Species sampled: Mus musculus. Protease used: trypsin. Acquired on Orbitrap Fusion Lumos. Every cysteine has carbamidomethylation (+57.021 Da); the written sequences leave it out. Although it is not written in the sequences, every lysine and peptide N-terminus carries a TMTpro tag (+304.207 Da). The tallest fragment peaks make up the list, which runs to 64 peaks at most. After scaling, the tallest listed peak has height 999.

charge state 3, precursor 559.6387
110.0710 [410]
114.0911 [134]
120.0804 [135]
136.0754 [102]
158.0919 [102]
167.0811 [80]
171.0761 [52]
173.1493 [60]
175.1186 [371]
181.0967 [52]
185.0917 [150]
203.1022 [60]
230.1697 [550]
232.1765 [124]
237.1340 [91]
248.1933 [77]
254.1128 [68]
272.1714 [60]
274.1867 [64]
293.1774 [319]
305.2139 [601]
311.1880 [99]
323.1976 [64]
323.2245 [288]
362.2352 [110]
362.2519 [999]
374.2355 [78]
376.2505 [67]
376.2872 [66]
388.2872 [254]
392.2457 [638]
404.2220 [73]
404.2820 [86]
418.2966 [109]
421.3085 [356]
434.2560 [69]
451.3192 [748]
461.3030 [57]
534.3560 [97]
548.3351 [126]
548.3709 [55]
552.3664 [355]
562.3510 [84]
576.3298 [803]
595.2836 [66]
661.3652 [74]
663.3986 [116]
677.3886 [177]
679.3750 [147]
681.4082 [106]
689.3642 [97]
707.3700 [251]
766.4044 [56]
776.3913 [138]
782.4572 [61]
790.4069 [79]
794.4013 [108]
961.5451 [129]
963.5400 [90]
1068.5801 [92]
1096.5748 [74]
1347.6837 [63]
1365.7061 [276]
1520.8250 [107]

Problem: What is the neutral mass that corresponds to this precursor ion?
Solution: M = (m/z − 1.00728) × 3 = 1675.894 Da.

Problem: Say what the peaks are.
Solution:
* 576.3298 = b3
* 451.3192 = y1
* 392.2457 = b1
* 305.2139 = cleaved tag
* 552.3664 = y2
* 707.3700 = b4
* 679.3750 = a4
* 776.3913 = b5-H2O
* 548.3351 = a3
* 663.3986 = y3-H2O
* 794.4013 = b5
* 681.4082 = y3
* 534.3560 = y2-H2O
* 689.3642 = b4-H2O
* 782.4572 = y4
* 461.3030 = a2
* 766.4044 = a5

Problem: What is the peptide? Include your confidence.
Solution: SPSMSTTETK - 99%

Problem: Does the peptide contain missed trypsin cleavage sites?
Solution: None.

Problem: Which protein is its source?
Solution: Calpastatin (Cast, P51125), residues 81 to 90.

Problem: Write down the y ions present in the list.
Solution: y1, y2, y3 and y4.